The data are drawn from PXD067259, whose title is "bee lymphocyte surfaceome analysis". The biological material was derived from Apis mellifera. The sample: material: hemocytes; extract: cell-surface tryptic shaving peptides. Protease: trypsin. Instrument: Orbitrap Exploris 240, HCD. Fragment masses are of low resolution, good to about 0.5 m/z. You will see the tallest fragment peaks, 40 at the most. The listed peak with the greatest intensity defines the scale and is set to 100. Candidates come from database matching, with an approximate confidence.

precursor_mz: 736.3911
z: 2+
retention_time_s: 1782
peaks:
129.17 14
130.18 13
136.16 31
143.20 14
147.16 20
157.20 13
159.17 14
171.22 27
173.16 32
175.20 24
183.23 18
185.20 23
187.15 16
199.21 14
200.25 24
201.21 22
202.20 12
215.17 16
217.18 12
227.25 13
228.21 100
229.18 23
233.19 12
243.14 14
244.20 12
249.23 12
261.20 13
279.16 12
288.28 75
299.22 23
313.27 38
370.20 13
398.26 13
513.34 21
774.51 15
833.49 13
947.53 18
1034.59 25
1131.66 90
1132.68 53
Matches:
* LGGLPSNVTETDLR: 99%
Bonds covered: 8 of 13
From protein: Heterogeneous nuclear ribonucleoprotein 27C isoform X1 (LOC409961, A0A7M7GR07)
Location: 107-120
Species: Apis mellifera
Termini: one end was not made by the enzyme
Annotated peaks:
| m/z | ion |
|---|---|
| 143.20 | a2 |
| 157.20 | y1-H2O |
| 171.22 | b2 |
| 175.20 | y1 |
| 200.25 | a3 |
| 228.21 | b3 |
| 288.28 | y2 |
| 313.27 | a4 |
| 833.49 | y7 |
| 947.53 | y8 |
| 1034.59 | y9 |
| 1131.66 | y10 |
| 1132.68 | y10 M+1 |